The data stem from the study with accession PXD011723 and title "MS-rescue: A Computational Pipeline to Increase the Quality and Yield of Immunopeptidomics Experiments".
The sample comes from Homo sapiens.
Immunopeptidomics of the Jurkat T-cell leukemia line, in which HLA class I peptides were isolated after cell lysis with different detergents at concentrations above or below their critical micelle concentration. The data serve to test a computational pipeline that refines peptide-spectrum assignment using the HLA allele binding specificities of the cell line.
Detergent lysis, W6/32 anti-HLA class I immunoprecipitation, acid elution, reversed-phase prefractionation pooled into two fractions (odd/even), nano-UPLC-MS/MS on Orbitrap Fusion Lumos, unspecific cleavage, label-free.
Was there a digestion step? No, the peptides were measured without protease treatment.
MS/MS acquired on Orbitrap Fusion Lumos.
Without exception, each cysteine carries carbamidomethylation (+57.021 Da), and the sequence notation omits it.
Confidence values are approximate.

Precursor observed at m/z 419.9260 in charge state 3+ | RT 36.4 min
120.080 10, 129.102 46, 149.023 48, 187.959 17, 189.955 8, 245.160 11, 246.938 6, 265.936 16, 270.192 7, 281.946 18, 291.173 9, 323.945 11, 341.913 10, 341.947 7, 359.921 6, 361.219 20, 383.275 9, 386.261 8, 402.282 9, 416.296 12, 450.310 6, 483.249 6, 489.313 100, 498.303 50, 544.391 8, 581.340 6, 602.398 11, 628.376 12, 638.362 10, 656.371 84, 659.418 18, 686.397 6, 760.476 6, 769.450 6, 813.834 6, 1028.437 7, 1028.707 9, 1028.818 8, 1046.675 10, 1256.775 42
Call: RILDTGISVRK
Assignment confidence: 0.99
Alternatives: none found
Elemental formula: C54H100N18O16
Calculated monoisotopic mass: 1256.7565 Da
Precursor mass error: -0.2 ppm
Explained intensity: 55%
Cleavages seen: 7 of 10
From protein: Nipped-B-like protein (NIPBL, Q6KC79)
Position in protein: 1856-1866
Species: Homo sapiens
Precursor neutral mass: 1256.756 Da
Stretches of unproven order: R1-I2, V9-K11
Ions assigned: 129.102 y1-H2O | 245.160 y4^2 | 270.192 b2 | 291.173 b5-H2O^2 | 383.275 b3 | 402.282 y3 | 489.313 y4 | 498.303 b4 | 581.340 b5-H2O | 602.398 y5 | 628.376 a6 | 638.362 b6-H2O | 656.371 b6 | 659.418 y6 | 769.450 b7